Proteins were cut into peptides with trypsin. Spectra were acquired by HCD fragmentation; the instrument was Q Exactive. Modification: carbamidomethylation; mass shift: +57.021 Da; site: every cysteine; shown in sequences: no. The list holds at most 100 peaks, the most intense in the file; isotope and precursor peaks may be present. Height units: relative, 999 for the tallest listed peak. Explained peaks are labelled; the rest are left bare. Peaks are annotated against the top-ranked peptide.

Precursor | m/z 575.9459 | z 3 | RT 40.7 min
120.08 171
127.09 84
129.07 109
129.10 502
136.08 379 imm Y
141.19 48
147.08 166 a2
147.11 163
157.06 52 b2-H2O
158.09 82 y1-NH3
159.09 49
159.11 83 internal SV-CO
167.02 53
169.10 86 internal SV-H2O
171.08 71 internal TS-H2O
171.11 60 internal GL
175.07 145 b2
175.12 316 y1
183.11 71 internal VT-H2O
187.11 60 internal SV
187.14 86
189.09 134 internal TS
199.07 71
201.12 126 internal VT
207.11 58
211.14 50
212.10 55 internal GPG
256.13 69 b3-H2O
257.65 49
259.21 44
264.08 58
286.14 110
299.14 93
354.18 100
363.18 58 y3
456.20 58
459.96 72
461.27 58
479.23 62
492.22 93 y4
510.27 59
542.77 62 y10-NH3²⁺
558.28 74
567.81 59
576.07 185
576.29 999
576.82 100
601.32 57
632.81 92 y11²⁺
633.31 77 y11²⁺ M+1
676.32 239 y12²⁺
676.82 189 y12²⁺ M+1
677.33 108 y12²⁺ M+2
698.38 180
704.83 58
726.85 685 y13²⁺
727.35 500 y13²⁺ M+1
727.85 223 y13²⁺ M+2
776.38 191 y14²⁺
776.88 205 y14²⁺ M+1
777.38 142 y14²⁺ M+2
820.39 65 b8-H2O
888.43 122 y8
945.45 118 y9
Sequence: SSVTSYRGPGLEEGMR (0.99)
Modified residues: none
Elemental formula: C71H116N22O26S
Calculated mass: 1724.8152 Da
Mass error: +0.4 ppm
Intensity explained: 57%
Cleavages seen: 9 of 15
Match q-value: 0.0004
Observed mass: 1724.816 Da